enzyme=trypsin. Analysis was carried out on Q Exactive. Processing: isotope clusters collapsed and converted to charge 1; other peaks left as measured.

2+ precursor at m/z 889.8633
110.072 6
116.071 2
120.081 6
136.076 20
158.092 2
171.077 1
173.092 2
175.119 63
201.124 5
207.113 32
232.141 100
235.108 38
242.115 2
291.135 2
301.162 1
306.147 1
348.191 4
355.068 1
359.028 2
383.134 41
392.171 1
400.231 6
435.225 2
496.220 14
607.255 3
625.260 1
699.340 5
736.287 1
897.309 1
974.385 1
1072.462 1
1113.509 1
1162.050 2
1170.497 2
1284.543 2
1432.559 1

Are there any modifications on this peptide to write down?
Yes. What should be reported: carbamidomethylation on C9 and trioxidation on C13.

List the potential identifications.
AYISTAEEC[Carbamidomethyl]EELC[Trioxidation]GR [0.90]

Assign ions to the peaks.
{"y1": 175.119, "y2": 232.141, "y3": 383.134, "y4": 496.220, "y5": 625.260, "b2": 235.108, "b3": 348.191, "b4": 435.225, "y1-17": 158.092, "y5-18": 607.255, "y6-18": 736.287, "y7-17": 897.309, "a2": 207.113, "internal TA": 173.092, "internal IS": 201.124, "imm(Y)": 136.076}

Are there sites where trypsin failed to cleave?
Count: 0.

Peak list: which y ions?
y1, y2, y3, y4 and y5.